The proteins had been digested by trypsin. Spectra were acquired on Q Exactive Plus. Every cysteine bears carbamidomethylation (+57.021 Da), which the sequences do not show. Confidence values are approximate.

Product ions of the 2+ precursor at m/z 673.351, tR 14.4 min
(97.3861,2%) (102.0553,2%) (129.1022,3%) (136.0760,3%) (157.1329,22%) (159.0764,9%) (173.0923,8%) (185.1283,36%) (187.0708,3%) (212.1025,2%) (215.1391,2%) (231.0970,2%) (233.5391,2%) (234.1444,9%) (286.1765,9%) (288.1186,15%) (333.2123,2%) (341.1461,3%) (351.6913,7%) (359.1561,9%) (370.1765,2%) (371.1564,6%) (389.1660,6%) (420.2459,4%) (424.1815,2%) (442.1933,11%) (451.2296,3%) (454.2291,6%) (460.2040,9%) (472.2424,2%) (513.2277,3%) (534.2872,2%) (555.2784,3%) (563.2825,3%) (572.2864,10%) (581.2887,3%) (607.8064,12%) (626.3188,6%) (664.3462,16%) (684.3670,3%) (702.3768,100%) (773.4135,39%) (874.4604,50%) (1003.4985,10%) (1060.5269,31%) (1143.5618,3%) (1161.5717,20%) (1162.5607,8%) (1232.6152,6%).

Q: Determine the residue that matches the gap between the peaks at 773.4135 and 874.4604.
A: The gap equals 101.0469 and corresponds to threonine (T), which has a residue mass of 101.0477.

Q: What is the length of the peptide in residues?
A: 14 residues in total.

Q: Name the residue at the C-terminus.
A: Lysine, K.

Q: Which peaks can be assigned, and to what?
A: 234.14 (y2 +SK), 333.21 (y3 +V), 420.25 (y4 +S), 534.29 (y5 +N), 702.38 (y7 +PA), 351.69 (y7++), 773.41 (y8 +A), 874.46 (y9 +T), 1003.50 (y10 +E), 1060.53 (y11 +G), 1161.57 (y12 +T), 581.29 (y12++), 1232.62 (y13 +A), 185.13 (b2 +IA), 286.18 (b3 +T), 472.24 (b5 +GE), 129.10 (y1-H2O), 684.37 (y7-H2O), 1143.56 (y12-H2O), 572.29 (y12-H2O++), 607.81 (y13-H2O++), 454.23 (b5-H2O), 555.28 (b6-H2O), 626.32 (b7-H2O), 157.13 (a2), 664.35 (p-H2O++), 159.08 (internal-TG), 173.09 (internal-AT), 187.07 (internal-GE), 231.10 (internal-ET), 288.12 (internal-TGE), 359.16 (internal-ATGE), 389.17 (internal-TGET), 102.06 (Imm-E)

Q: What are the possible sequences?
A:
1. IATGETAPANSVSK | very high

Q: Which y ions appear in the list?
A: y2, y3, y4, y5, y7, y8, y9, y10, y11, y12 and y13.

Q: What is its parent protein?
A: E1 ubiquitin-activating enzyme (NEZAVI_LOCUS12455, A0A9P0MUI2), residues 20 to 33.

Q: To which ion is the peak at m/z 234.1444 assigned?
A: The ion observed at m/z 234.1444 is y2. It represents the last 2 residues (SK), charge 1+.